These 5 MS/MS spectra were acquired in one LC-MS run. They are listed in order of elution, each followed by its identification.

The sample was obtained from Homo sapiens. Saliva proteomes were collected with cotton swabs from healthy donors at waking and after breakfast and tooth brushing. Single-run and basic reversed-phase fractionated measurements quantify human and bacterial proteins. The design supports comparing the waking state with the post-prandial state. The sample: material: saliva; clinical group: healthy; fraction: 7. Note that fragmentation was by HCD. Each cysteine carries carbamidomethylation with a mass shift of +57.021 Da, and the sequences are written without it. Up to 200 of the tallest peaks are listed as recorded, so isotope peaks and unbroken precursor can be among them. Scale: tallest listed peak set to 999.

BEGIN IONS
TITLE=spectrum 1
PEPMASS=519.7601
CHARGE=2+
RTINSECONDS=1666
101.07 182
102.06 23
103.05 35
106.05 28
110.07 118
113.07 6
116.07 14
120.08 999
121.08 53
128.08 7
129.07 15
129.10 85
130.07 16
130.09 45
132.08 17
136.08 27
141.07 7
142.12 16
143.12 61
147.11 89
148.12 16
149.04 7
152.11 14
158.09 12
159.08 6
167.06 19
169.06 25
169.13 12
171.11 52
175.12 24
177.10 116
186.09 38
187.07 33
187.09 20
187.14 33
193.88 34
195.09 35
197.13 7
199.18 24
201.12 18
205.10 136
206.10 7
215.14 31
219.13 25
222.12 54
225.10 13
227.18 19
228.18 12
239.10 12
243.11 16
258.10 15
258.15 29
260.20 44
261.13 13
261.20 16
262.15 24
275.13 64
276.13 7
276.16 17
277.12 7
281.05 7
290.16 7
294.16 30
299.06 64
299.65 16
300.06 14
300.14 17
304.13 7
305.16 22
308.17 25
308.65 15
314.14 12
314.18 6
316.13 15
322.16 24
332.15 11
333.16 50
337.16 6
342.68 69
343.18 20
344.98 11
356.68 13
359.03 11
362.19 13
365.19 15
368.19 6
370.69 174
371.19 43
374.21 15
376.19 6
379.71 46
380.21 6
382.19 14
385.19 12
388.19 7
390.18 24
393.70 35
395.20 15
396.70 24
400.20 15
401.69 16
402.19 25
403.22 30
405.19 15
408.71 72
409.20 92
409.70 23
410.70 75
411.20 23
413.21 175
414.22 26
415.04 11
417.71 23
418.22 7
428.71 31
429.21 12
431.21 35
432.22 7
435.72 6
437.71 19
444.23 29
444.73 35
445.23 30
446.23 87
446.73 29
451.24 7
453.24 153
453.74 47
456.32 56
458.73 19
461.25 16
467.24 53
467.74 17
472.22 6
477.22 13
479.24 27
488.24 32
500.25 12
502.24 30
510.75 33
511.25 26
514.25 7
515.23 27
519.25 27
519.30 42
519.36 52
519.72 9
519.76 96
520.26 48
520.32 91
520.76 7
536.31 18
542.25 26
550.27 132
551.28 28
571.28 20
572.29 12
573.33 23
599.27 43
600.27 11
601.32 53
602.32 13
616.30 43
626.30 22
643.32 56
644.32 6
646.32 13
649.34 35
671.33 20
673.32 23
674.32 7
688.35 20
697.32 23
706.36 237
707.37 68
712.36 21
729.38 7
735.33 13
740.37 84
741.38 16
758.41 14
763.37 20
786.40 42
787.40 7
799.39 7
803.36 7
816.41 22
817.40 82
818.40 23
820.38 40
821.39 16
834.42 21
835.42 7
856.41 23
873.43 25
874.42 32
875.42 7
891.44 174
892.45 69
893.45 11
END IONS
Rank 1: FGQGVHHGLS (99%)
Calculated mass: 1037.5043 Da
Cleavages seen: 9 of 9
Organism: Homo sapiens
Observed mass: 1037.506 Da
Order not shown by the fragments: none
Ion assignments:
imm Q	101.07
y1	106.05
imm H	110.07
imm F	120.08
imm F isotope	121.08
GL-CO internal	143.12
GQ-CO internal	158.09
GL internal	171.11
a2	177.10
GQ internal	186.09
b2-H2O	187.09
HG internal	195.09
y2-H2O	201.12
b2	205.10
b2 isotope	206.10
y2	219.13
GQG internal	243.11
y3-H2O	258.15
HH internal	275.13
y3	276.16
GVH internal	294.16
a3	305.16
HGL internal	308.17
b3-NH3	316.13
HHG internal	332.15
b3	333.16
b7²⁺	382.19
b4	390.18
y4-H2O	395.20
b8-H2O²⁺	401.69
b8-NH3²⁺	402.19
y8-H2O²⁺	408.71
y8-NH3²⁺	409.20
y8-NH3²⁺ isotope	409.70
b8²⁺	410.70
b8²⁺ isotope	411.20
y4	413.21
y4 isotope	414.22
y8²⁺	417.71
y8²⁺ isotope	418.22
GVHH internal	431.21
GVHH internal isotope	432.22
y9-NH3²⁺	437.71
HHGL internal	445.23
y9²⁺	446.23
y9²⁺ isotope	446.73
b9-NH3²⁺	458.73
b9²⁺	467.24
b9²⁺ isotope	467.74
b5-NH3	472.22
parent-H2O²⁺	510.75
parent-NH3²⁺	511.25
parent²⁺	519.76
parent²⁺ isotope	520.26
parent²⁺ 2nd isotope	520.76
y5	550.27
y5 isotope	551.28
b6	626.30
y6	649.34
y7-H2O	688.35
y7	706.36
y7 isotope	707.37
b7	763.37
b8-NH3	803.36
y8-H2O	816.41
y8-NH3	817.40
y8-NH3 isotope	818.40
b8	820.38
b8 isotope	821.39
y8	834.42
y8 isotope	835.42
y9-H2O	873.43
y9-NH3	874.42
y9-NH3 isotope	875.42
y9	891.44
y9 isotope	892.45
y9 2nd isotope	893.45

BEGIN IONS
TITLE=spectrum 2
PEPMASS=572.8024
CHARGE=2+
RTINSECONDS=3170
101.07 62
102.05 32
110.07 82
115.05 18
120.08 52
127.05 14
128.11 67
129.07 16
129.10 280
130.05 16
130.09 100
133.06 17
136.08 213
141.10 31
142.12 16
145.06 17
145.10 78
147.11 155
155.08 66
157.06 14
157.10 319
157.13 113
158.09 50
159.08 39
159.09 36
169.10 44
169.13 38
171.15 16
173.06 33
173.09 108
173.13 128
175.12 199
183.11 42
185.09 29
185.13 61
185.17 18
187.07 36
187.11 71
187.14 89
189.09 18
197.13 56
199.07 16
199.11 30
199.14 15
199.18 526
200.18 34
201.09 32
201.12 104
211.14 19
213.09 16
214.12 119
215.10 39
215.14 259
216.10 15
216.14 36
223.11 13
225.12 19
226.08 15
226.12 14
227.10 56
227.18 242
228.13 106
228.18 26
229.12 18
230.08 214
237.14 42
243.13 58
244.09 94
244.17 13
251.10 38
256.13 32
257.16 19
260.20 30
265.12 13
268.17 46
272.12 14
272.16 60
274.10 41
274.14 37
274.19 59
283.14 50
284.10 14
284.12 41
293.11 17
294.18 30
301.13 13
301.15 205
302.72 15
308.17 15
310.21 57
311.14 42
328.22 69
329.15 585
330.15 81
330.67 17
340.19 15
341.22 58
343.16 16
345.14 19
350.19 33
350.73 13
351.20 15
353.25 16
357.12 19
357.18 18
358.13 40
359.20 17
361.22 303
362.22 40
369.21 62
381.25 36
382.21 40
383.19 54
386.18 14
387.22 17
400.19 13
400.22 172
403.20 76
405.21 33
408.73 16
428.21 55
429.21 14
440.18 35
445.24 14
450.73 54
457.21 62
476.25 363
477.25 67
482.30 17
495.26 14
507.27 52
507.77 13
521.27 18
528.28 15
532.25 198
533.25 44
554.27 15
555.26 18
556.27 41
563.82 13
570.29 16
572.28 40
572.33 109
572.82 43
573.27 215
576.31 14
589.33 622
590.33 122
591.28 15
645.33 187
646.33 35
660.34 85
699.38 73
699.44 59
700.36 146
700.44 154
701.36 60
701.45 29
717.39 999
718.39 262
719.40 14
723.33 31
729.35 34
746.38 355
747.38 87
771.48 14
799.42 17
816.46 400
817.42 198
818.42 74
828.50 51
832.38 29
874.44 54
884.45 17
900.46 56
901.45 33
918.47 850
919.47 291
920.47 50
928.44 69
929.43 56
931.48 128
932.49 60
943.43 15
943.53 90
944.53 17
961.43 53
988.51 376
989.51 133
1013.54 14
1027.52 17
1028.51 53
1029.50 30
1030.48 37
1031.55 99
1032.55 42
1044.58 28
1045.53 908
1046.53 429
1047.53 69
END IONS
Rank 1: VGGDVQLDSVR (99%)
Calculated mass: 1143.5884 Da
Cleavages seen: 10 of 10
Organism: Homo sapiens
Observed mass: 1143.590 Da
Order not shown by the fragments: none
Ion assignments:
imm Q	101.07
GG internal	115.05
a2	129.10
GD-CO internal	145.06
b2	157.10
y1-NH3	158.09
SV-H2O internal	169.10
GD internal	173.06
y1	175.12
SV internal	187.11
LD-CO internal	201.12
b3	214.12
DV internal	215.10
VQ internal	228.13
LD internal	229.12
GGD internal	230.08
y2-NH3	257.16
GDV internal	272.12
y2	274.19
a4	301.15
b4-H2O	311.14
b4	329.15
b4 isotope	330.15
VQL internal	341.22
DVQ internal	343.16
y6-H2O²⁺	350.19
QLD internal	357.18
y6²⁺	359.20
y3	361.22
y3 isotope	362.22
y7-NH3²⁺	400.22
y7²⁺	408.73
b5	428.21
y4	476.25
y4 isotope	477.25
a6	528.28
b6	556.27
y5	589.33
y5 isotope	590.33
y6-H2O	699.38
y6-NH3	700.36
y6-NH3 isotope	701.36
y6	717.39
y6 isotope	718.39
y6 2nd isotope	719.40
y7	816.46
y8	931.48
y8 isotope	932.49
y9	988.51
y9 isotope	989.51
y10-H2O	1027.52
y10-NH3	1028.51
y10	1045.53
y10 isotope	1046.53
y10 2nd isotope	1047.53

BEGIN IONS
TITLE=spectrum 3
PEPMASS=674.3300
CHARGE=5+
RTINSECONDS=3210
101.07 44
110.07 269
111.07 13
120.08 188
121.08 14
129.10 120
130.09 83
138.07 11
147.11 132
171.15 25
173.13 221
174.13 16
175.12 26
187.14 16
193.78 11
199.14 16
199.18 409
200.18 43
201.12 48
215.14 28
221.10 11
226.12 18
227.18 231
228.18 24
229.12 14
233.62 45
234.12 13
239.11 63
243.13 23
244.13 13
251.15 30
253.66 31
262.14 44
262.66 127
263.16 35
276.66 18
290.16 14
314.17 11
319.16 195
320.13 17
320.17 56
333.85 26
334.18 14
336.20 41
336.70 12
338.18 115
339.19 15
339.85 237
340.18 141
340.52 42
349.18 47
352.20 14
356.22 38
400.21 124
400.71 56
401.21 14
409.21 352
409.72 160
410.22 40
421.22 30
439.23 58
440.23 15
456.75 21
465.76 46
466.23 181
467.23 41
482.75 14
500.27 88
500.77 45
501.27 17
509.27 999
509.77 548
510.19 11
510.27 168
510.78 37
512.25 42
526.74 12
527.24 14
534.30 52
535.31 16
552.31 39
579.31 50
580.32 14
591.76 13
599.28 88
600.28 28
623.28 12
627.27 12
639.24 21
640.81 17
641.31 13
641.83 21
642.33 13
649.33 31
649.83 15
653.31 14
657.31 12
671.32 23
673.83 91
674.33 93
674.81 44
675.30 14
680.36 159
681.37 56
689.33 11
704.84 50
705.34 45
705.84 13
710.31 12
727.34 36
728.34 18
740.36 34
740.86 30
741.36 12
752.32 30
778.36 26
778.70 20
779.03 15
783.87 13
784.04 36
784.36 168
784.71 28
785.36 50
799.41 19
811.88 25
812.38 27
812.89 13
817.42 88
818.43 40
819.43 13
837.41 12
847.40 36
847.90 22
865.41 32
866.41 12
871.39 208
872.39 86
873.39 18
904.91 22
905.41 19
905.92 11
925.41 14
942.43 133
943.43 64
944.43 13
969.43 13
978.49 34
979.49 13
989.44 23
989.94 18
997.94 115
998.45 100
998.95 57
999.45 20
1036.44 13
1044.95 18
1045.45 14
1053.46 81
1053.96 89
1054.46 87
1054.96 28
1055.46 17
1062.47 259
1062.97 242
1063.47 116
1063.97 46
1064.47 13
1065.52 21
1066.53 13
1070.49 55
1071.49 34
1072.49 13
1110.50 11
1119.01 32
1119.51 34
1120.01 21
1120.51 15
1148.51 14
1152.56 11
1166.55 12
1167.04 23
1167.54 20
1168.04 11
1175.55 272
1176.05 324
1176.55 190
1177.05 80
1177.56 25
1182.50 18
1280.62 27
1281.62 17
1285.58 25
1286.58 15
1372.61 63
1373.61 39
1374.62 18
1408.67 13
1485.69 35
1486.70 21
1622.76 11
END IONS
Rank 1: QEIATYRRLLEGEDAHLSSQQASGQSYSSR (99%)
Calculated mass: 3366.6189 Da
Cleavages seen: 20 of 29
Organism: Homo sapiens
Observed mass: 3366.614 Da
Order not shown by the fragments: Q1-R8, S19-Q20
Ion assignments:
a1	101.07
imm H	110.07
imm H isotope	111.07
y1	175.12
EIA internal	314.17
HLS-H2O internal	320.17
HLS internal	338.18
HLS internal isotope	339.19
y3	349.18
LLE internal	356.22
TYR internal	421.22
y4	512.25
y10-H2O²⁺	526.74
y10-H2O²⁺ isotope	527.24
y5	599.28
y5 isotope	600.28
y6-NH3	710.31
y6	727.34
y6 isotope	728.34
y22³⁺	784.04
y7	784.36
y7 isotope	785.36
y15²⁺	811.88
y15²⁺ isotope	812.38
y15²⁺ 2nd isotope	812.89
y16²⁺	847.40
y16²⁺ isotope	847.90
y8	871.39
y8 isotope	872.39
y8 2nd isotope	873.39
y17²⁺	904.91
y17²⁺ isotope	905.41
y17²⁺ 2nd isotope	905.92
y9-NH3	925.41
y9	942.43
y9 isotope	943.43
y9 2nd isotope	944.43
y18²⁺	969.43
y19-NH3²⁺	989.44
y19-NH3²⁺ isotope	989.94
y19²⁺	997.94
y19²⁺ isotope	998.45
y19²⁺ 2nd isotope	998.95
y19²⁺ 3rd isotope	999.45
y10-NH3	1053.46
y10-NH3 isotope	1054.46
y10-NH3 2nd isotope	1055.46
y20²⁺	1062.47
y20²⁺ isotope	1062.97
y20²⁺ 2nd isotope	1063.47
y20²⁺ 3rd isotope	1063.97
y10	1070.49
y10 isotope	1071.49
y10 2nd isotope	1072.49
y21-NH3²⁺	1110.50
y21²⁺	1119.01
y21²⁺ isotope	1119.51
y21²⁺ 2nd isotope	1120.01
y21²⁺ 3rd isotope	1120.51
y22-H2O²⁺	1166.55
y22-NH3²⁺	1167.04
y22-NH3²⁺ isotope	1167.54
y22-NH3²⁺ 2nd isotope	1168.04
y22²⁺	1175.55
y22²⁺ isotope	1176.05
y22²⁺ 2nd isotope	1176.55
y22²⁺ 3rd isotope	1177.05
y12	1285.58
y12 isotope	1286.58
y13	1372.61
y13 isotope	1373.61
y13 2nd isotope	1374.62
y14	1485.69
y14 isotope	1486.70
y15	1622.76

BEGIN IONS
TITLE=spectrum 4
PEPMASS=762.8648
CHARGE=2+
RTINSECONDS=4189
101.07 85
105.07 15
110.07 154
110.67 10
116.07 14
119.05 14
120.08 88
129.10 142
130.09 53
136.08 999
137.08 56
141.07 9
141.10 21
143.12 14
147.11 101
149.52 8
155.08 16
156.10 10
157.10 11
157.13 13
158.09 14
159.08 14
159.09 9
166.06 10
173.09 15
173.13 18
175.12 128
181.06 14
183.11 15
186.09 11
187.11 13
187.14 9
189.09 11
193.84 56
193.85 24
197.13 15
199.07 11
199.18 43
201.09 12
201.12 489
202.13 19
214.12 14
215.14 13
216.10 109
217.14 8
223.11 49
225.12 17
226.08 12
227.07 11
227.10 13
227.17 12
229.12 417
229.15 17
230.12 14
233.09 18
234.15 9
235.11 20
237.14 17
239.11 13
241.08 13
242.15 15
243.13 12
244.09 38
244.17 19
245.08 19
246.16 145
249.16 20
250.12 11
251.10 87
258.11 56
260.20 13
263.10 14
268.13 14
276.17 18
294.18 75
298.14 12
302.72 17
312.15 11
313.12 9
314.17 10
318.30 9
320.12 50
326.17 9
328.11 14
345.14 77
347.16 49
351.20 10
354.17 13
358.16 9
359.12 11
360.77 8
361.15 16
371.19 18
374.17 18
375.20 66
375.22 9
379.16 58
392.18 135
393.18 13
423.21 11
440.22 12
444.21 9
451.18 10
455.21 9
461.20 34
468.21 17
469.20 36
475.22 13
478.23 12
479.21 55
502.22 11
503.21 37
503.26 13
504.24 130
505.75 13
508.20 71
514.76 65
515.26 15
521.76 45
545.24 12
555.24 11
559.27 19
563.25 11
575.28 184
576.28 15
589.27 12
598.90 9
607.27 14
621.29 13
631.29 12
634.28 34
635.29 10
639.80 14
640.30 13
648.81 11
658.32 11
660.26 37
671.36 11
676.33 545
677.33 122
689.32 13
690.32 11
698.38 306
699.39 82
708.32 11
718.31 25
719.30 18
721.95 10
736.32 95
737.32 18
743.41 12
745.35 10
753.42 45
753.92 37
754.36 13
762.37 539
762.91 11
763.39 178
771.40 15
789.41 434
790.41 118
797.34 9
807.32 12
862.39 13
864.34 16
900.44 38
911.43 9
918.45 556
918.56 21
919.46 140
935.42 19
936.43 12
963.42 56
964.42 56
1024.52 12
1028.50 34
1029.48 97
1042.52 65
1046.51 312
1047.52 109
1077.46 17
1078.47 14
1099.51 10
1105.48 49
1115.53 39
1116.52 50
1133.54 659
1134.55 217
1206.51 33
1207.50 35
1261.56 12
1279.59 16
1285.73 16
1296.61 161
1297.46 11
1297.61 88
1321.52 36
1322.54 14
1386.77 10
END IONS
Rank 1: DLYSQEITAEEAR (99%)
Calculated mass: 1523.7104 Da
Cleavages seen: 11 of 12
Organism: Homo sapiens
Observed mass: 1523.715 Da
Order not shown by the fragments: D1-L2
Ion assignments:
imm Q	101.07
imm Y	136.08
imm Y isotope	137.08
TA-H2O internal	155.08
y1-NH3	158.09
TA internal	173.09
y1	175.12
IT-CO internal	187.14
IT-H2O internal	197.13
AE internal	201.09
a2	201.12
a2 isotope	202.13
IT internal	215.14
SQ internal	216.10
YS-CO internal	223.11
EI-H2O internal	225.12
b2	229.12
b2 isotope	230.12
YS-H2O internal	233.09
EI internal	243.13
y2	246.16
YS internal	251.10
QE internal	258.11
SQE internal	345.14
YSQ-H2O internal	361.15
QEI internal	371.19
b3-H2O	374.17
y3	375.20
YSQ internal	379.16
b3	392.18
b3 isotope	393.18
b4-H2O	461.20
b4	479.21
y4	504.24
YSQE internal	508.20
y9-H2O²⁺	514.76
y9-H2O²⁺ isotope	515.26
y5	575.28
b5-H2O	589.27
b5	607.27
y11²⁺	648.81
y6-H2O	658.32
y6	676.33
y6 isotope	677.33
b6-H2O	718.31
b6-NH3	719.30
b6	736.32
b6 isotope	737.32
y7-H2O	771.40
y7	789.41
y7 isotope	790.41
y8-H2O	900.44
y8	918.45
y8 isotope	919.46
y9-H2O	1028.50
y9-NH3	1029.48
y9	1046.51
y9 isotope	1047.52
y10-H2O	1115.53
y10-NH3	1116.52
y10	1133.54
y10 isotope	1134.55
b11-H2O	1261.56
y11	1296.61
y11 isotope	1297.61

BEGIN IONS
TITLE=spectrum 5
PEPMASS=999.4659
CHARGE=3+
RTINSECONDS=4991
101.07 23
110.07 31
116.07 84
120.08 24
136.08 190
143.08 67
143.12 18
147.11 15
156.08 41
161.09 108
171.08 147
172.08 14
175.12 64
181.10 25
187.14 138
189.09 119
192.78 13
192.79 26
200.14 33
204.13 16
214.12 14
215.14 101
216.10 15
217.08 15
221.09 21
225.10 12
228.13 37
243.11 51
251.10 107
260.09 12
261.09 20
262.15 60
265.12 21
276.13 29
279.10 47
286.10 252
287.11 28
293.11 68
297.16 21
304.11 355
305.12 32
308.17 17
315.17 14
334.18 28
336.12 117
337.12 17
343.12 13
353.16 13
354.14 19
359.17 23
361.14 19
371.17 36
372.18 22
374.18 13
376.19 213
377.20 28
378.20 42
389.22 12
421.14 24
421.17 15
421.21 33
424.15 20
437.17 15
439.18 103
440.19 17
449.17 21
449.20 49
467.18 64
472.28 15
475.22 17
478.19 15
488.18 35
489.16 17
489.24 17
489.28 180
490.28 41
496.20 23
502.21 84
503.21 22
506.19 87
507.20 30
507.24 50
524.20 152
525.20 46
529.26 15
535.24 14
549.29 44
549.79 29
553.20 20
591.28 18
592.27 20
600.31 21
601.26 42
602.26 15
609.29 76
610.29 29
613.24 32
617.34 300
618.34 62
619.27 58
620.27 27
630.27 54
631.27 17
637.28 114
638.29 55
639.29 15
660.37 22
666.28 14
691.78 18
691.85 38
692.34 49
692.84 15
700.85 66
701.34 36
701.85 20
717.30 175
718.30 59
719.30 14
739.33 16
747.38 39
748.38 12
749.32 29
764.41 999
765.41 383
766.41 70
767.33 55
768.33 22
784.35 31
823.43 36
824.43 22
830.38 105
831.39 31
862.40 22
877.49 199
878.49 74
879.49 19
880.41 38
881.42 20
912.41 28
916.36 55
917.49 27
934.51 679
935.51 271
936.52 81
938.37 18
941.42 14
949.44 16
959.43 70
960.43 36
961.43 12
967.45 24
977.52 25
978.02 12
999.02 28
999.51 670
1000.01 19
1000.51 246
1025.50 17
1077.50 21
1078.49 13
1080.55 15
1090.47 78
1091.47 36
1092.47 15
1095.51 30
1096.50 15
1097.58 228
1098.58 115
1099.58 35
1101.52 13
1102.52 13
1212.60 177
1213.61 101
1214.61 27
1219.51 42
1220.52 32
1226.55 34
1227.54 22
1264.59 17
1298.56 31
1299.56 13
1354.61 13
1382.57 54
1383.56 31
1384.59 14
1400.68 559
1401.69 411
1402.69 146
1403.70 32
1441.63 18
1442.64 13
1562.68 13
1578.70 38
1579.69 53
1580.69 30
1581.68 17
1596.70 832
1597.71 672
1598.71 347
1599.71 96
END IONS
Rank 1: [Acetyl]-GYNTRATNYNAGDRSTDYGIFQINSR (90%)
Calculated mass: 2995.3809 Da
Cleavages seen: 12 of 25
Organism: Homo sapiens
Observed mass: 2995.376 Da
Order not shown by the fragments: G1-T4, R5-R14, S15-T16
Ion assignments:
imm Q	101.07
imm F	120.08
imm Y	136.08
ST-CO internal	161.09
ST-H2O internal	171.08
ST-H2O internal isotope	172.08
y1	175.12
ST internal	189.09
IN-CO internal	200.14
NT internal	216.10
TD internal	217.08
YG internal	221.09
IN internal	228.13
NAG internal	243.11
DY-CO internal	251.10
y2	262.15
FQ internal	276.13
DY internal	279.10
STD-H2O internal	286.10
STD-H2O internal isotope	287.11
INS-H2O internal	297.16
STD internal	304.11
STD internal isotope	305.12
INS internal	315.17
YGI internal	334.18
DYG internal	336.12
DYG internal isotope	337.12
y3-NH3	359.17
y3	376.19
y3 isotope	377.20
IFQ internal	389.22
TDYG internal	437.17
DYGI internal	449.20
STDY internal	467.18
b4	478.19
y4	489.28
y4 isotope	490.28
y9²⁺	549.29
y9²⁺ isotope	549.79
y5-NH3	600.31
y5	617.34
y5 isotope	618.34
y12²⁺	700.85
y12²⁺ isotope	701.34
y12²⁺ 2nd isotope	701.85
y6-NH3	747.38
y6-NH3 isotope	748.38
y6	764.41
y6 isotope	765.41
y6 2nd isotope	766.41
y7	877.49
y7 isotope	878.49
y7 2nd isotope	879.49
y8-NH3	917.49
y8	934.51
y8 isotope	935.51
y8 2nd isotope	936.52
b17-H2O²⁺	941.42
y9-NH3	1080.55
y9	1097.58
y9 isotope	1098.58
y9 2nd isotope	1099.58
y10	1212.60
y10 isotope	1213.61
y10 2nd isotope	1214.61
y12	1400.68
y12 isotope	1401.69
y12 2nd isotope	1402.69
y12 3rd isotope	1403.70
b14-H2O	1578.70
b14-NH3	1579.69
b14-NH3 isotope	1580.69
b14-NH3 2nd isotope	1581.68
b14	1596.70
b14 isotope	1597.71
b14 2nd isotope	1598.71
b14 3rd isotope	1599.71